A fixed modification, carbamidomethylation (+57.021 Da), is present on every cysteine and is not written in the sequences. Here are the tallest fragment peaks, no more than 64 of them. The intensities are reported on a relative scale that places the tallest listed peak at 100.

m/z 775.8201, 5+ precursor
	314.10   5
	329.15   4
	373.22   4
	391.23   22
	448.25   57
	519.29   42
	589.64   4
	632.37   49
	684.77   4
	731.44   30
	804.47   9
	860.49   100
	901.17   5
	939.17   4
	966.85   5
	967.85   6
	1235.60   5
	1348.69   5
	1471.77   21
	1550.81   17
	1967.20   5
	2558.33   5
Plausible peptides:
1. GDLPFKDIEGYLIKKPTVTELNIDDTVEVIAGPFK (prob. 90%)
PTMs: none | Theoretical neutral mass: 3874.0656 Da | Intensity explained: 78% | Cleavages seen: 9 of 34 | Protein's organism: Nitrososphaera viennensis | Order taken from the database: G1-Y11, I13-D25, T26-V27, P33-K35
Ion assignments: 391.23 y3, 448.25 y4, 519.29 y5, 632.37 y6, 731.44 y7, 860.49 y8, 1235.60 b11, 1348.69 b12, 939.17 b25^3, 373.22 y3-H2O

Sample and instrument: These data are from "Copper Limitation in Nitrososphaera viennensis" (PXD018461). Organism: Nitrososphaera viennensis EN76. Digested with trypsin. Source instrument: Q Exactive Plus. The peak lists were processed by MaxQuant, which moves fragments of known charge to their 1+ m/z.